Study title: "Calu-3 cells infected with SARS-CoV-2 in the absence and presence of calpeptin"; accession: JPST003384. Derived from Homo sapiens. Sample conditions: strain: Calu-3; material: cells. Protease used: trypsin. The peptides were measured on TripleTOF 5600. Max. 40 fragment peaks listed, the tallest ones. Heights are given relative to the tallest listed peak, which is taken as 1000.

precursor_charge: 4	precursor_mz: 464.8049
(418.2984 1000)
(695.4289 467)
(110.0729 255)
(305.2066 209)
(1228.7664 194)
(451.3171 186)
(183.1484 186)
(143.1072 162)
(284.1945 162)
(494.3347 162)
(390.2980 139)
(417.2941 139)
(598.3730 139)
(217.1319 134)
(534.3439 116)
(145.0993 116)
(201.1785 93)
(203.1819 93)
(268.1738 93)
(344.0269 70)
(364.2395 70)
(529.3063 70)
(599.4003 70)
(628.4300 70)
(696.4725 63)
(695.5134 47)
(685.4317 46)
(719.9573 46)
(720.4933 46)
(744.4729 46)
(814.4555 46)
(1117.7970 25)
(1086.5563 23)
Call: [+304.2054]-LPLGLLLHPFK[+304.2054]
How sure: strong, 90%
Also possible: none
Chemical formula: C77[13C]14H150N20[15N]2O18
Mass error: -0.2 ppm
Cleavages seen: 4 of 10
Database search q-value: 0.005
From protein: Protein transport protein Sec24A (SEC24A, O95486)
Position in protein: 405-415
Species: Homo sapiens
Measured neutral mass: 1855.190 Da
Explained peaks:
- imm H, 110.0729
- LGL internal, 284.1945
- a1, 390.2980
- b1, 418.2984
- y1, 451.3171
- PLGLL internal, 494.3347
- b3, 628.4300
- y3, 695.4289
- y10++, 719.9573
- y8, 1228.7664